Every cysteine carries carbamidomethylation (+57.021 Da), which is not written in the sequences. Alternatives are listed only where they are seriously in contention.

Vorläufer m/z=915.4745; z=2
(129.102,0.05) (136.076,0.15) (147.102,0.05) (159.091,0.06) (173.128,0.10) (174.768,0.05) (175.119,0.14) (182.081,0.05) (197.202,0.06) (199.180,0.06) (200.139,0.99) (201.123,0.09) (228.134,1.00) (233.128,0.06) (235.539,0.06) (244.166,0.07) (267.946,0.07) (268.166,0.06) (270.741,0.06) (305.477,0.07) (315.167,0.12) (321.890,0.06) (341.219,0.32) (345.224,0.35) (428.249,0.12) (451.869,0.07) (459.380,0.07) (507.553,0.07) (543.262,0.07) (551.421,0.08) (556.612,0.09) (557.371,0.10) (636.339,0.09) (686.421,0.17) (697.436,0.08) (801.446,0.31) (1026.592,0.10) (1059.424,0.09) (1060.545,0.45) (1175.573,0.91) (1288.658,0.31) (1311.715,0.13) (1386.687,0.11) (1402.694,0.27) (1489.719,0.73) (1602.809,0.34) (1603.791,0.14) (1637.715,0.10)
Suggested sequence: NIISNLDCVN[Deamidated]EVIGIR
How sure: 0.99
Mods: deamidation on N10
Chemical formula: C77H132N22O27S
Mass error: -0.5 ppm
Matched intensity: 74%
Cleavages seen: 11 of 15
Order taken from the database: N1-I2, C8-V9, V12-I13, G14-I15
Matched peaks:
m/z 228.134: b2
m/z 200.139: a2
m/z 1175.573: y10
m/z 1489.719: y13
m/z 1060.545: y9
m/z 345.224: y3
m/z 1602.809: y14
m/z 341.219: b3
m/z 1288.658: y11
m/z 801.446: y7
m/z 1402.694: y12
m/z 686.421: y6
m/z 175.119: y1
m/z 315.167: internal ISN
m/z 428.249: b4
m/z 557.371: y5
m/z 173.128: internal IS-CO
m/z 201.123: internal IS

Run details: The biological material was derived from Homo sapiens. Experimental condition: run type: fraction series; strain: Hep3B; material: cells; health: hepatocellular carcinoma; method: Q Exactive, data-dependent LC-MS/MS; fraction: fraction 8. Fragmentation mode: HCD.